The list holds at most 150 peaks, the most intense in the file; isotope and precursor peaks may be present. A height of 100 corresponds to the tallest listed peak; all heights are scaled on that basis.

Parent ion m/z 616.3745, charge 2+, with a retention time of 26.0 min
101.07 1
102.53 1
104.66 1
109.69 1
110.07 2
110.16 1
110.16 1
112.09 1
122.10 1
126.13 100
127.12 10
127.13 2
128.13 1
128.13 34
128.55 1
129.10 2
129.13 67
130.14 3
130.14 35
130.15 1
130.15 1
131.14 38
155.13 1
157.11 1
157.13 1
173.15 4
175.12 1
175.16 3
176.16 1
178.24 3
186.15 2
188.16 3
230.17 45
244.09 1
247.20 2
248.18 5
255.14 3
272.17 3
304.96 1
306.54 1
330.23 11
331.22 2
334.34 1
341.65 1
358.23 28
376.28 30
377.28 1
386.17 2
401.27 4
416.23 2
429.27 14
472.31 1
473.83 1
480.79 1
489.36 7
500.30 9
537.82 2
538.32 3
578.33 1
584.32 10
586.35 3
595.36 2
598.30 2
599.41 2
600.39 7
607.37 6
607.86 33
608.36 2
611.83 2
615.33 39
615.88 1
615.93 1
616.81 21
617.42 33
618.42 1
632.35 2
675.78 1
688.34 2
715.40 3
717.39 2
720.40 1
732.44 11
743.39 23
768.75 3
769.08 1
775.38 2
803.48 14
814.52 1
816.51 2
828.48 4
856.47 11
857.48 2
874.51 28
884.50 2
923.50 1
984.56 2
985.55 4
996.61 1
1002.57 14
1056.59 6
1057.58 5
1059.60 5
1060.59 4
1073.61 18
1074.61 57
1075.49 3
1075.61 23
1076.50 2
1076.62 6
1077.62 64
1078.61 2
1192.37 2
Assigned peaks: 376.28 is y1 +K(tmt); 489.36 is y2 +I; 732.44 is y4 +DQ; 803.48 is y5 +A; 874.51 is y6 +A; 358.23 is b1 +(tmt)-Q; 429.27 is b2 +A; 500.30 is b3 +A; 743.39 is b5 +DQ; 856.47 is b6 +I; 599.41 is y3-H2O; 600.39 is y3-NH3; 598.30 is b4-NH3; 330.23 is a1; 401.27 is a2; 472.31 is a3; 715.40 is a5; 828.48 is a6; 607.37 is parent-H2O++; 607.86 is parent-NH3++; 244.09 is DQ internal; 386.17 is AADQ internal; 101.07 is imm Q; 230.17 is tag ion; 126.13 is reporter ion; 127.12 is reporter ion; 127.13 is reporter ion; 128.13 is reporter ion; 128.13 is reporter ion; 129.13 is reporter ion; 130.14 is reporter ion; 130.14 is reporter ion; 130.15 is reporter ion; 130.15 is reporter ion; 131.14 is reporter ion; 377.28 is y1 isotope; 608.36 is parent-NH3++ isotope
Possible peptides:
#1 (tmt)-QAADQIK(tmt) (prob. 90%)
Elemental formula: C48[13C]8H96N12[15N]2O16; Mass error: +0.5 ppm; Measured neutral mass: 1230.734 Da

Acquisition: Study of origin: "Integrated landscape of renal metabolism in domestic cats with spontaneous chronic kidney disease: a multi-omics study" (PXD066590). The sample originates from Felis catus. Sample conditions: material: kidney cortex. Digestion was done with trypsin. The spectra were recorded on Orbitrap Fusion Lumos.